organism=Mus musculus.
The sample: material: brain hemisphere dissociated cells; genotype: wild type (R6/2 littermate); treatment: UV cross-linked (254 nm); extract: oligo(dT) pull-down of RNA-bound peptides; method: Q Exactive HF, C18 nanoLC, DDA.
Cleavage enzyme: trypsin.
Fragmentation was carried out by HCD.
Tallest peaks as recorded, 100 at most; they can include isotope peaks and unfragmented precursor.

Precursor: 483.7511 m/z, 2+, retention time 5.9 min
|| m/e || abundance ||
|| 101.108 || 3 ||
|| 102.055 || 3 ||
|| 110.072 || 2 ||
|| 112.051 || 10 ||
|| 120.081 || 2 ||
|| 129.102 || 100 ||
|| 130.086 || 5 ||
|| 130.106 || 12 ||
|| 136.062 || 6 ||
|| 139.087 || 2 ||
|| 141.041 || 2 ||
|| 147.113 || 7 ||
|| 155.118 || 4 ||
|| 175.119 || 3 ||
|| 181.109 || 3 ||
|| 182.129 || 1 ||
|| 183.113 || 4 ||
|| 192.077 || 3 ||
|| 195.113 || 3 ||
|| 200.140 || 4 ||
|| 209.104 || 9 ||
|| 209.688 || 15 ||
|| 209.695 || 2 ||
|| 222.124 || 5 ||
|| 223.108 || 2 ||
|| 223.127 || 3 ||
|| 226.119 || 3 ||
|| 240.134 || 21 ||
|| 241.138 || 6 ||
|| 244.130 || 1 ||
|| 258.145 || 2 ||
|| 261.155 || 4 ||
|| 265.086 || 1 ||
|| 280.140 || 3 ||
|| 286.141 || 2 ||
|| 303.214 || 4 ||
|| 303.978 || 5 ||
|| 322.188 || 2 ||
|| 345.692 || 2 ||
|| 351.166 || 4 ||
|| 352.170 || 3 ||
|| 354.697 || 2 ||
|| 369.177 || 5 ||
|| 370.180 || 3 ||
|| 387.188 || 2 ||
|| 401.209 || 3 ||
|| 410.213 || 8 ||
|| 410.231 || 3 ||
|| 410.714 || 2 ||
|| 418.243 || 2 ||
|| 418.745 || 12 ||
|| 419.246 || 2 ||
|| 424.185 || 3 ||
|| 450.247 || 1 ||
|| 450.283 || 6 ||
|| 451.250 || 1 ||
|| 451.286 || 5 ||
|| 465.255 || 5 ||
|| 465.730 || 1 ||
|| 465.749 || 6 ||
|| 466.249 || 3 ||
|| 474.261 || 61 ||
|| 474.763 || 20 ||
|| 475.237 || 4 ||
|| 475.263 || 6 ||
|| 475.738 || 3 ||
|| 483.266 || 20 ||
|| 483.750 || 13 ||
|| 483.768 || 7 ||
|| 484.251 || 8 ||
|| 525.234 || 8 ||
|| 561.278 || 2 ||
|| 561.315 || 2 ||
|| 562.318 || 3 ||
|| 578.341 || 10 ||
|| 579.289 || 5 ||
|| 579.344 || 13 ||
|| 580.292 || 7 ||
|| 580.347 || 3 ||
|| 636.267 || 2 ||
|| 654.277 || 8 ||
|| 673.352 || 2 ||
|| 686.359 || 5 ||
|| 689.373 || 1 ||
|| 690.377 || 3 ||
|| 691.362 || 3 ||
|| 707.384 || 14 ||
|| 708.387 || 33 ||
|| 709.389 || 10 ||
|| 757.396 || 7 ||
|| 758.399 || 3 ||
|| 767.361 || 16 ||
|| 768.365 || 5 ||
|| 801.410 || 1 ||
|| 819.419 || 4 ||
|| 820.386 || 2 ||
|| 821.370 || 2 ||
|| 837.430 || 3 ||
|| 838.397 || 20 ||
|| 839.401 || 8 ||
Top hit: KALETM(+31.99)NK
How sure: very likely, 90%
Modified residues: dioxidation on M6; Precursor error: +2.5 ppm; Cleavages seen: 7 of 7; Protein match: Myelin expression factor 2 (Myef2, Q8C854); Protein's organism: Mus musculus; Observed mass: 965.488 Da; Order not fixed by the main ion series: none
Explained peaks:
- 147.113: y1 +K
- 261.155: y2 +N
- 424.185: y3 +M(+31.99)
- 525.234: y4 +T
- 654.277: y5 +E
- 767.361: y6 +L
- 838.397: y7 +A
- 200.140: b2 +KA
- 820.386: b7
- 129.102: y1-18
- 130.086: y1-17
- 244.130: y2-17
- 636.267: y5-18
- 821.370: y7-17
- 182.129: b2-18
- 183.113: b2-17
- 101.108: a1
- 475.237: precursor-17^2
- 483.750: precursor^2
- 102.055: imm(E)
- 130.106: y1-18 iso1
- 475.738: precursor-17^2 iso1
- 484.251: precursor^2 iso1
- 768.365: y6 iso1
- 839.401: y7 iso1